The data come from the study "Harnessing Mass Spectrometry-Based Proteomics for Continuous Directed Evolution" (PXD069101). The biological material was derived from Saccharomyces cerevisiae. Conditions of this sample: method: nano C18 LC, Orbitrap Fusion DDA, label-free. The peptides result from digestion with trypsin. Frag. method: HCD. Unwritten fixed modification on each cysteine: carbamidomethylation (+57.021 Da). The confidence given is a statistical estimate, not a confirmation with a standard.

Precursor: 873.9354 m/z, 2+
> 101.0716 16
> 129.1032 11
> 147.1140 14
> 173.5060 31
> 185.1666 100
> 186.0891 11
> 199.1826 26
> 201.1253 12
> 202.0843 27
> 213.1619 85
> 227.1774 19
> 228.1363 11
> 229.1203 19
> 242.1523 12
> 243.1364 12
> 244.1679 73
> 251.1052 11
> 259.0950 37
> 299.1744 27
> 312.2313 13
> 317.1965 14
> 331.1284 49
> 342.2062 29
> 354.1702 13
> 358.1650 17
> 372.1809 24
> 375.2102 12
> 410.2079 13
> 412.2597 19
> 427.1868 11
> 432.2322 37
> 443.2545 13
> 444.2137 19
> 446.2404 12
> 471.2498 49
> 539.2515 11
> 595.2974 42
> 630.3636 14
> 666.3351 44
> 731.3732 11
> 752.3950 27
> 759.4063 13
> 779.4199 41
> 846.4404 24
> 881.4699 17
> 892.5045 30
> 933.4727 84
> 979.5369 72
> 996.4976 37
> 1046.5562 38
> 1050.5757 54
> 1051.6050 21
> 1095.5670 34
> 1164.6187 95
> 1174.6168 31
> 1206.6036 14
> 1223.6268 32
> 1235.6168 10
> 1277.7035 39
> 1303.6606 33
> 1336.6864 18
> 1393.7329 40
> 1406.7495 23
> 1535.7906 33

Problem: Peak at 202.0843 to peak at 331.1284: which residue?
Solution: Spacing 129.0441 -> glutamate (E), residue mass 129.0426.

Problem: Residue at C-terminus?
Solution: Arginine [R].

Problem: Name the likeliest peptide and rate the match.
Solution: SNELEQLSSEALEAAR
ID confidence: 0.99

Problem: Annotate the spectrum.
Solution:
317.1965 → y3
446.2404 → y4
630.3636 → y6
759.4063 → y7
846.4404 → y8
933.4727 → y9
1046.5562 → y10
1174.6168 → y11
1303.6606 → y12
202.0843 → b2
331.1284 → b3
444.2137 → b4
427.1868 → b4-17
101.0716 → Q immonium